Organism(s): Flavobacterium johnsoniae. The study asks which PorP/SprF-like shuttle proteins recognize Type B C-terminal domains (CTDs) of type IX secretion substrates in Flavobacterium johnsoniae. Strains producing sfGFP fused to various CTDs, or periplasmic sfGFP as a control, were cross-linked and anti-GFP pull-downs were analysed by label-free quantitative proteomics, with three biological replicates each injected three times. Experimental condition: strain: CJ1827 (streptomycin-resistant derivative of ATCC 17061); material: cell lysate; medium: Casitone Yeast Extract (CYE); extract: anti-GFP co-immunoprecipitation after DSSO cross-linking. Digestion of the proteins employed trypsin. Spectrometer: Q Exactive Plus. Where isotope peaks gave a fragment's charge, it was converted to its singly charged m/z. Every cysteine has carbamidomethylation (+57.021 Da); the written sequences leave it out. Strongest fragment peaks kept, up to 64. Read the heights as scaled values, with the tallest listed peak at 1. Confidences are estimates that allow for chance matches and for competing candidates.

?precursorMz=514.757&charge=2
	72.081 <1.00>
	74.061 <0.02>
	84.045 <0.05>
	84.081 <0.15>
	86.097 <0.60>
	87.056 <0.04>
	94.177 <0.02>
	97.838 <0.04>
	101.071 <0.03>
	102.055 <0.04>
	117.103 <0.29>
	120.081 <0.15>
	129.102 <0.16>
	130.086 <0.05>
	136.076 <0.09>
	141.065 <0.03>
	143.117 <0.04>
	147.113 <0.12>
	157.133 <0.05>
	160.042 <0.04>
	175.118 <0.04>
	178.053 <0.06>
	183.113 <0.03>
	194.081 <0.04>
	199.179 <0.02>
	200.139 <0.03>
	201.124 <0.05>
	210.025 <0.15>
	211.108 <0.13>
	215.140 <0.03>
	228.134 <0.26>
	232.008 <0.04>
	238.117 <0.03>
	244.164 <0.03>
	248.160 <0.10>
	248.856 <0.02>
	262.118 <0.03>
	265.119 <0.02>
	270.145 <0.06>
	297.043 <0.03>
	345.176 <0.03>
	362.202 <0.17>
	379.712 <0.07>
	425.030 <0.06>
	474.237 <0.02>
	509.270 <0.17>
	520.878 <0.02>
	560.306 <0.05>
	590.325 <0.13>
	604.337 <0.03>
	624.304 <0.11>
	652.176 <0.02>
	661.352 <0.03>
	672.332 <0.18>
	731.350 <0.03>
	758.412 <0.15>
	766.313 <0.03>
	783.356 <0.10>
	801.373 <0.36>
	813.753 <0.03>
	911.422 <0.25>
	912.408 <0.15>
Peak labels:
72.081 imm. V
74.061 imm. T
84.045 imm. E-18
84.081 imm. K-17
87.056 imm. N
101.071 imm. Q
102.055 imm. E
120.081 imm. F
129.102 y1-18
130.086 y1-17
136.076 imm. Y
147.113 y1
200.139 a2
211.108 b2-17
228.134 b2
248.160 y2
262.118 int. FN
345.176 y3-17
362.202 y3
509.270 y4
672.332 y5
801.373 y6
911.422 y7-18
912.408 y7-17
Top hit: VQEYFNTK
Estimated probability: 0.99
Alternative assignments: none
PTMs: none
Elemental formula: C47H69N11O15
Intensity explained: 59%